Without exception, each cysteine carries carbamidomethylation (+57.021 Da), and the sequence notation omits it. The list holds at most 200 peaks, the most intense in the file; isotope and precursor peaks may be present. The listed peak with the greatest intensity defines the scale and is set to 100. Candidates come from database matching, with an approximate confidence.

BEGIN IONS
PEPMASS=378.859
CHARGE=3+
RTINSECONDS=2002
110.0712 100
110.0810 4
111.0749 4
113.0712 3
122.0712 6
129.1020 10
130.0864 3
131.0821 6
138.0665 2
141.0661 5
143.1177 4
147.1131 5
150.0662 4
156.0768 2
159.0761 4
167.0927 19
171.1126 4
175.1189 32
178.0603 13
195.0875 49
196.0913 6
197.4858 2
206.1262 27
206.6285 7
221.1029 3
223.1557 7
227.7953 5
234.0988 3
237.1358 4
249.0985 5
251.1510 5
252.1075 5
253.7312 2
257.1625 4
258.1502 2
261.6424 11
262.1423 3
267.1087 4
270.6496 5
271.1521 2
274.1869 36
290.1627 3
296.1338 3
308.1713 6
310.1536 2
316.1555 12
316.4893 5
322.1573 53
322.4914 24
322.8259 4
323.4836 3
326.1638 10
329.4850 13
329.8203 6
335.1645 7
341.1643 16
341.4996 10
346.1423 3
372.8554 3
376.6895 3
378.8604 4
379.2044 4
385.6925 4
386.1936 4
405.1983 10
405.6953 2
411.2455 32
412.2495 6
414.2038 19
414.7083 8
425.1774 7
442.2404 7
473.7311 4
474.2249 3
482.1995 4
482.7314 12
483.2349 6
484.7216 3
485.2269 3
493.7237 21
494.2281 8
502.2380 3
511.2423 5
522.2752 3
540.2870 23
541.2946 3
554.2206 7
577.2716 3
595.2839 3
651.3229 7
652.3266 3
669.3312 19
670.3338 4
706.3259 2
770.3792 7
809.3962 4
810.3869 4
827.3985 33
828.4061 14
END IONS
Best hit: LGHGTEEHVR (99%)
Modified residues: none
Chemical formula: C47H75N17O16
Matched intensity: 79%
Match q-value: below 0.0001
Precursor neutral mass: 1133.555 Da
Peak identities: 110.07 [imm(H)], 111.07 [imm(H) isotope], 131.08 [internal GT-CO], 141.07 [internal GT-H2O], 143.12 [a2], 159.08 [internal GT], 167.09 [internal GH-CO], 171.11 [b2], 175.12 [y1], 195.09 [internal GH], 196.09 [internal GH isotope], 206.13 [y3^2+], 206.63 [y3^2+ isotope], 237.14 [internal HV], 249.10 [internal EH-H2O], 252.11 [internal GHG], 257.16 [y2-NH3], 261.64 [y4-H2O^2+], 262.14 [y4-H2O^2+ isotope], 267.11 [internal EH], 270.65 [y4^2+], 271.15 [y4^2+ isotope], 274.19 [y2], 290.16 [b3-H2O], 296.13 [internal HGT], 308.17 [b3], 322.16 [y8^3+], 322.49 [y8^3+ isotope], 322.83 [y8^3+ 2nd isotope], 326.16 [y5-H2O^2+], 335.16 [y5^2+], 341.16 [y9^3+], 341.50 [y9^3+ isotope], 372.86 [prec-H2O^3+], 376.69 [y6-H2O^2+], 378.86 [prec^3+], 385.69 [y6^2+], 386.19 [y6^2+ isotope], 405.20 [y7-H2O^2+], 411.25 [y3], 412.25 [y3 isotope], 414.20 [y7^2+], 414.71 [y7^2+ isotope], 425.18 [internal HGTE], 473.73 [y8-H2O^2+], 482.73 [y8^2+], 483.23 [y8^2+ isotope], 502.24 [y9-H2O^2+], 511.24 [y9^2+], 522.28 [y4-H2O], 540.29 [y4], 541.29 [y4 isotope], 577.27 [b6-H2O], 595.28 [b6], 651.32 [y5-H2O], 652.33 [y5-H2O isotope], 669.33 [y5], 670.33 [y5 isotope], 770.38 [y6], 809.40 [y7-H2O], 827.40 [y7], 828.41 [y7 isotope]

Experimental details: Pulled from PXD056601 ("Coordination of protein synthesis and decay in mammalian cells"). The analysed material came from Mus musculus. Digest: trypsin. The instrument was Orbitrap Exploris 480, and the fragmentation method was HCD.